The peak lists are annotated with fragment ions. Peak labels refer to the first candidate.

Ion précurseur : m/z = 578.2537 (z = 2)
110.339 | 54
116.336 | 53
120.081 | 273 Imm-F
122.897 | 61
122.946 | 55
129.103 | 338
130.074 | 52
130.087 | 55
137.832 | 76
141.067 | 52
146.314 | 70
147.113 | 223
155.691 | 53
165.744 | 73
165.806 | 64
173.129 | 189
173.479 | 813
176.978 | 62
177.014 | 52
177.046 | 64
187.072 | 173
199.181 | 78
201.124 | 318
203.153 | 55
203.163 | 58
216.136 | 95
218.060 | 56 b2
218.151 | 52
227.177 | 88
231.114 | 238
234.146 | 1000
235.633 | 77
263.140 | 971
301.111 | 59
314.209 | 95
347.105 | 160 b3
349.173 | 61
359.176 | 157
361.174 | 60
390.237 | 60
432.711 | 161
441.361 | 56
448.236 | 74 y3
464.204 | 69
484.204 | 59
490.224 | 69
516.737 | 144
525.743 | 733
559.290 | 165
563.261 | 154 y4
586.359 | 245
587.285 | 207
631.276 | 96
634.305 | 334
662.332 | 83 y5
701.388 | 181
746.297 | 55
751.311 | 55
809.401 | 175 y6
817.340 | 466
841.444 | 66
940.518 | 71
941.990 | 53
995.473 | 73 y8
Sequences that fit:
#1 C[+57.0215]GEFVDLC[+57.0215]R, probability 0.85
#2 something else, probability 0.15
Mods: carbamidomethylation on C1 and carbamidomethylation on C8; Molecular formula: C47H74N14O16S2; Calculated monoisotopic mass: 1154.4849 Da; Error: +6.9 ppm; Explained intensity: 10%; Residues the ladder does not order: L7-R9

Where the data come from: The biological material was derived from Nitratidesulfovibrio vulgaris str. Hildenborough. Cell pellets freeze-thaw lysed, deoxycholate, DTT/IAA, in-solution trypsin digestion, BSA spike, C18 ziptip desalting; nanoLC C18 120-min gradient, Orbitrap Fusion positive mode, CID MS2 in ion trap, label-free. Sample conditions: strain: Hildenborough DSM 644; material: whole cell pellet; treatment: no sulfamethoxazole; dose: 0 µM; medium: hydrogen, acetate, sulfate; time: day 31, late stationary phase; extract: tryptic digest of crude extract. The digest was prepared with trypsin. Fragment spectra were generated by HCD and measured on Orbitrap Fusion.